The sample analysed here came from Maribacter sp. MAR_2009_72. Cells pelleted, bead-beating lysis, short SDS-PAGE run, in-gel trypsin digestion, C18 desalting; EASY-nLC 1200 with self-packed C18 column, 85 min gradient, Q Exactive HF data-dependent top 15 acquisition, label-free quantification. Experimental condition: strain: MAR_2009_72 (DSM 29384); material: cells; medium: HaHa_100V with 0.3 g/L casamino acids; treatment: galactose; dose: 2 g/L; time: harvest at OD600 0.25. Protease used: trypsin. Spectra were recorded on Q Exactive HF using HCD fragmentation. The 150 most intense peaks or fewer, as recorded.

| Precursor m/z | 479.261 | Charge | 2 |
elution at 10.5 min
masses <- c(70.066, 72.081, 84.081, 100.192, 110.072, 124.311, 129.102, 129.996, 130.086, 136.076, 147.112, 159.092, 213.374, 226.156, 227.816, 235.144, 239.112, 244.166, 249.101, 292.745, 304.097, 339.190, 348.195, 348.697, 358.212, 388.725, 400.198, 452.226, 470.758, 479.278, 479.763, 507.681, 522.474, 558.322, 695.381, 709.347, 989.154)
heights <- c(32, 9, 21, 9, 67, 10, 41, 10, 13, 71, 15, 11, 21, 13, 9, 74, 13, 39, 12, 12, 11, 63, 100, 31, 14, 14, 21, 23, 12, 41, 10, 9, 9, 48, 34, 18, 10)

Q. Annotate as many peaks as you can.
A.
mz,ion
147.112,y1 +K
244.166,y2 +P
358.212,y3 +N
558.322,y5 +TV
695.381,y6 +H
348.195,y6^2
400.198,b3 +YVH
129.102,y1-H2O
130.086,y1-NH3
226.156,y2-H2O
339.190,y6-H2O^2
388.725,y7-H2O^2
235.144,a2
239.112,internal HT
452.226,internal HTVN
70.066,Imm-P
72.081,Imm-V
84.081,Imm-K-NH3
110.072,Imm-H
136.076,Imm-Y
348.697,y6^2+i

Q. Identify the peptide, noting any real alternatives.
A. YVHTVNPK
Certainty: 99%
Close rivals: -

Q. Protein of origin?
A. FAD:protein FMN transferase (SAMN05192545_0400, A0ABY0U1H1, Maribacter dokdonensis), residues 256 to 263 (shared; other genes: 1).

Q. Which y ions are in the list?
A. y1, y2, y3, y5 and y6.